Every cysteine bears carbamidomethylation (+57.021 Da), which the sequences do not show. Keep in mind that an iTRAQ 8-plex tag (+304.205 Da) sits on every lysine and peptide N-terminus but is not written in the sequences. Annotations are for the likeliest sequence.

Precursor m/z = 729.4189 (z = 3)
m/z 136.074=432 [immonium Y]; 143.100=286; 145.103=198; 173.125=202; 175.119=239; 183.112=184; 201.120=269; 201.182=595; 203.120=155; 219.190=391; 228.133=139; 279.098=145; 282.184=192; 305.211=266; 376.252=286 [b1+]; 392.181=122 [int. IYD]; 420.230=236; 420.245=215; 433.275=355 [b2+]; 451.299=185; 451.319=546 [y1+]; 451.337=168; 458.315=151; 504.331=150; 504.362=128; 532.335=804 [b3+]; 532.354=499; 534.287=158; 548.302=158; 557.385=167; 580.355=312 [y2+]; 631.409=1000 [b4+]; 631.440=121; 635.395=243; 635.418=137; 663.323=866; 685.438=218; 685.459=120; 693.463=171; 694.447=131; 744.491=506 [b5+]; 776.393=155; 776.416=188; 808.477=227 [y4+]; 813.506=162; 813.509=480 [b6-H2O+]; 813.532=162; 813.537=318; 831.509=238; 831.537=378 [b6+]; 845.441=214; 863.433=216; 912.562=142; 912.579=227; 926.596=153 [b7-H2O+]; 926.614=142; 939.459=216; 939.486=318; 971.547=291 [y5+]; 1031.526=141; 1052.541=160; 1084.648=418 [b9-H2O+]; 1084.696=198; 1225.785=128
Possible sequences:
1. AGVVLSLASIYDLEK - 0.99
Mods: only the fixed ones
Molecular formula: C86[13C]14H168N22[15N]2O29
Calculated monoisotopic mass: 2185.2819 Da
Mass error: -21.5 ppm
Bonds covered: 10 of 14
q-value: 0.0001
Observed mass: 2185.235 Da
Residues whose order the peaks leave open: L7-I10, D12-L13

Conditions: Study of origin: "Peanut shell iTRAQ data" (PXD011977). Sample species: Arachis hypogaea. Conditions of this sample: run type: fraction series; material: shell; extract: high-pH reversed-phase peptide fraction; itraq channels: mixed treatment conditions. Enzyme: trypsin. MS instrument: TripleTOF 5600.